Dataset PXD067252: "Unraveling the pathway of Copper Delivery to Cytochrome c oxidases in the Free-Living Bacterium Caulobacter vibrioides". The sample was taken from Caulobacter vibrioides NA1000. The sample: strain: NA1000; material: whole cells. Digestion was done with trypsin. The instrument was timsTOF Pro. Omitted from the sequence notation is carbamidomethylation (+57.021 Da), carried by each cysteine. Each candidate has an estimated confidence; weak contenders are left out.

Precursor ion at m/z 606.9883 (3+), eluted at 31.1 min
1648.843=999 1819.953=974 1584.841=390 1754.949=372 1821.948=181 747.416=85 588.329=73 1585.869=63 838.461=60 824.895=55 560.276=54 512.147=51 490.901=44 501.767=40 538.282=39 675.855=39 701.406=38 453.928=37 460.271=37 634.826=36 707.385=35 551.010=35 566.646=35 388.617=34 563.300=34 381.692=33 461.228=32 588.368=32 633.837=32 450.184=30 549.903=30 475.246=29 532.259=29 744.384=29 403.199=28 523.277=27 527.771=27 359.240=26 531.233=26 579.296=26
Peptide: GLPERPM(ox)SPHLQVWR
Chance of being right: 90%
PTMs: oxidation on M7; Chemical formula: C81H127N25O21S; Calculated mass: 1817.9359 Da; Precursor error: +3.9 ppm; Explained intensity: 37%; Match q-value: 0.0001; Stretches of unproven order: G1-L2, P3-P9, V13-R15
Assigned peaks:
| m/z | ion |
|---|---|
| 460.271 | y(3) |
| 588.329 | y(4) |
| 701.406 | y(5) |
| 838.461 | y(6) |
| 1584.841 | y(13)-CH4SO |
| 1648.843 | y(13) |